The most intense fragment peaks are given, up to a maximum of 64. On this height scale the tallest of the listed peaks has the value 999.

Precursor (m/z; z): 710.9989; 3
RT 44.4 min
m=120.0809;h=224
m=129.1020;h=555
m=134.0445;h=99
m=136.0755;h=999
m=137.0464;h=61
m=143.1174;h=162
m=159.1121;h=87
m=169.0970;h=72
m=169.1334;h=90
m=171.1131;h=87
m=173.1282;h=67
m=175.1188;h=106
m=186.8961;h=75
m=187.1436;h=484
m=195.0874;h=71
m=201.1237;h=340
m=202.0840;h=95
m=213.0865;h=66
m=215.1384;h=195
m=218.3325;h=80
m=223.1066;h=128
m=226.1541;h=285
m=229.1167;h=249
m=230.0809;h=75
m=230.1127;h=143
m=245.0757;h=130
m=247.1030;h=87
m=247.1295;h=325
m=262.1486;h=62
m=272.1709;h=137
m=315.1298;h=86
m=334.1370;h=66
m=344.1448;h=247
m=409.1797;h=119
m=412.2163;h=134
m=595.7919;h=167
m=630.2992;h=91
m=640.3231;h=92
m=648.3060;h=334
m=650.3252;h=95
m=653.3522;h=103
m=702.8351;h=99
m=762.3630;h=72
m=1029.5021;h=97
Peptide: VEDPKADLQHGVDESYTLD (fairly confident, 90%)
Molecular formula: C91H139N23O36
Calculated monoisotopic mass: 2129.9753 Da
Cleavages seen: 7 of 18
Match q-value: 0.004
Protein match: Beta-hexosaminidase (AFUA_8G05020, Q4WCB5)
Protein positions: 113-131
Precursor neutral mass: 2129.975 Da
Cleavage: one end was not made by the enzyme
Stretches of unproven order: V1-E2, P4-A6, D7-G11, V12-D13, E14-T17
Peak identities: 134.0445 (y(1)), 136.0755 (Y immonium), 201.1237 (a(2)), 229.1167 (b(2)), 247.1295 (y(2)), 344.1448 (b(3)), 409.1797 (int. HGVD), 412.2163 (int. DPKA), 595.7919 (b(11)(2+)), 640.3231 (b(6)), 702.8351 (b(13)(2+))

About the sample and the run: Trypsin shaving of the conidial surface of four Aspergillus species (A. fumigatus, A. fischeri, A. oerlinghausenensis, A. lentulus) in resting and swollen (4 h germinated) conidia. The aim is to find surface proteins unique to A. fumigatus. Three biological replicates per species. Cleavage enzyme: trypsin. The data come from Q Exactive HF.